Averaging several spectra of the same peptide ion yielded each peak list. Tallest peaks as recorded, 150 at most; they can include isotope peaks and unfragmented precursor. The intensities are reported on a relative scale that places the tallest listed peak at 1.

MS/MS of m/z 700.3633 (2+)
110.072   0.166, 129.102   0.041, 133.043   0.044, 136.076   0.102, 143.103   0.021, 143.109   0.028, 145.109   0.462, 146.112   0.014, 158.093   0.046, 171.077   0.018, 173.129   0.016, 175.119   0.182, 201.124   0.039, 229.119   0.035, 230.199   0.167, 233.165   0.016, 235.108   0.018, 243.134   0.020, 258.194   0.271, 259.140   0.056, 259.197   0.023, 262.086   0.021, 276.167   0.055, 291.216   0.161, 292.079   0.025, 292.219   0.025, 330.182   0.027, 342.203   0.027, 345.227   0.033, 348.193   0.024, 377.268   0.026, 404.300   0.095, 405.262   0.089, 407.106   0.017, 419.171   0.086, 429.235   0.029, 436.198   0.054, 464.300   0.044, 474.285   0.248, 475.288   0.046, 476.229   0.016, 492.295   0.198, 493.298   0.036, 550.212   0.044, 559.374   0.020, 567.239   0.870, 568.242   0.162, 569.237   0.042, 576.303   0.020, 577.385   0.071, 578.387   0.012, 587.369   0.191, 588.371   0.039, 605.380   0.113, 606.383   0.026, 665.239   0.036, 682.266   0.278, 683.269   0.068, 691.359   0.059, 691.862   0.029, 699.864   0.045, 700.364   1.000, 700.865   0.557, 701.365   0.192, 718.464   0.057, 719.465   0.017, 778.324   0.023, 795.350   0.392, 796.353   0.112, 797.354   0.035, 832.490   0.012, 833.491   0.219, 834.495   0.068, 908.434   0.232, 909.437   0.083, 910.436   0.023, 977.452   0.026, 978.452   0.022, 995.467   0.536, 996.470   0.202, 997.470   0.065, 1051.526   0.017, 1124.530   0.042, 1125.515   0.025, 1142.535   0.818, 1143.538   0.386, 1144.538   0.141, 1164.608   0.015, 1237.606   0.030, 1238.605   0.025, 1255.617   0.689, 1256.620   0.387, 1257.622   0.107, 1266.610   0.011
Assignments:
175.119 → y1
276.167 → y2
436.198 → y3
567.239 → y4
682.266 → y5
795.350 → y6
908.434 → y7
995.467 → y8
1142.535 → y9
258.194 → b1
405.262 → b2
492.295 → b3
605.380 → b4
718.464 → b5
833.491 → b6
158.093 → y1-NH3
259.140 → y2-NH3
419.171 → y3-NH3
550.212 → y4-NH3
665.239 → y5-NH3
778.324 → y6-NH3
977.452 → y8-H2O
1125.515 → y9-NH3
474.285 → b3-H2O
587.369 → b4-H2O
230.199 → a1
377.268 → a2
464.300 → a3
577.385 → a4
691.359 → precursor-H2O++
700.364 → precursor++
173.129 → SL-CO internal
201.124 → SL internal
229.119 → LD internal
235.108 → FS internal
262.086 → C(cam)T internal
292.079 → MC(cam) internal
330.182 → FSL-H2O internal
342.203 → LLD internal
348.193 → FSL internal
407.106 → DMC(cam) internal
429.235 → SLLD internal
133.043 → imm(C(cam))
145.109 → intact tag
146.112 → intact tag iso1
259.197 → b1 iso1
475.288 → b3-H2O iso1
493.298 → b3 iso1
568.242 → y4 iso1
569.237 → y4 iso2
578.387 → a4 iso1
588.371 → b4-H2O iso1
606.383 → b4 iso1
683.269 → y5 iso1
691.862 → precursor-H2O++ iso1
700.865 → precursor++ iso1
701.365 → precursor++ iso2
719.465 → b5 iso1
796.353 → y6 iso1
797.354 → y6 iso2
834.495 → b6 iso1
909.437 → y7 iso1
910.436 → y7 iso2
978.452 → y8-H2O iso1
996.470 → y8 iso1
997.470 → y8 iso2
1143.538 → y9 iso1
1144.538 → y9 iso2
Candidate sequences:
1. (itraq4)-LFSLLDMC(cam)TR, near certain
Mods: an iTRAQ 4-plex tag on the N-terminus and carbamidomethylation on C8
Molecular formula: C58[13C]3H102N15[15N]O17S2
Calculated monoisotopic mass: 1398.7121 Da
Share of listed intensity explained: 82%
Bonds covered: 9 of 9

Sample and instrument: The sample derives from Plasmodium falciparum. These are HCD spectra.